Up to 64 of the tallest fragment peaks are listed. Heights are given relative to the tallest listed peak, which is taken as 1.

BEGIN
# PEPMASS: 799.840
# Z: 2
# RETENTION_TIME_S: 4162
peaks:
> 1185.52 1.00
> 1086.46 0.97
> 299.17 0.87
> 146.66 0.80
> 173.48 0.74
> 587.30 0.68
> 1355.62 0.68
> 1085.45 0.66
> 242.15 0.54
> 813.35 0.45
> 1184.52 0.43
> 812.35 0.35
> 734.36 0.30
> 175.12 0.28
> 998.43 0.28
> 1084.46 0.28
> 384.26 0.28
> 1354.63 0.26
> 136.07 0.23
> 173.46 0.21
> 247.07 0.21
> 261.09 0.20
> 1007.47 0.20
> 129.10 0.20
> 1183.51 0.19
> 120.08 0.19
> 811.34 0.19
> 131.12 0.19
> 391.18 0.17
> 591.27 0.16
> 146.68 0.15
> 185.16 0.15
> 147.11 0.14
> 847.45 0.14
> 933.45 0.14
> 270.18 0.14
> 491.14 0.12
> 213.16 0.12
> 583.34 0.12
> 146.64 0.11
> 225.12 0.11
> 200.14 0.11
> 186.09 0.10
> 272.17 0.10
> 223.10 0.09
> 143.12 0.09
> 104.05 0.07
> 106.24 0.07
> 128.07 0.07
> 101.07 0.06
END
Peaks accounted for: y1 = 147.11; y3 = 391.18; y5 = 587.30; y6 = 734.36; y7 = 847.45; y8 = 1007.47; b2 = 247.07; b4 = 491.14; y1-H2O = 129.10; immonium M = 104.05; immonium F = 120.08
Peptide matches:
1. MDEDTC[+57.0215]LFPVDEK (high, 90%)
Mods: carbamidomethylation on C6; Chemical formula: C67H103N15O26S2; Monoisotopic mass: 1597.6640 Da; Share of listed intensity explained: 17%; Cleavages seen: 8 of 12; From protein: glutamine--fructose-6-phosphate transaminase (isomerizing) (ROHU_029472, A0A498LN13); Protein's organism: Labeo rohita; Stretches of unproven order: M1-D2, E3-D4, P9-V10, D11-E12

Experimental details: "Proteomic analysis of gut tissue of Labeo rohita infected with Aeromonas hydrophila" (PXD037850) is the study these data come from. Source organism: Labeo rohita. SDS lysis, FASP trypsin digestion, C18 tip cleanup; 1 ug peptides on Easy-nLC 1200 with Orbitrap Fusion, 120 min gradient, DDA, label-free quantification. The digesting enzyme was trypsin. Acquired on Orbitrap Fusion with HCD.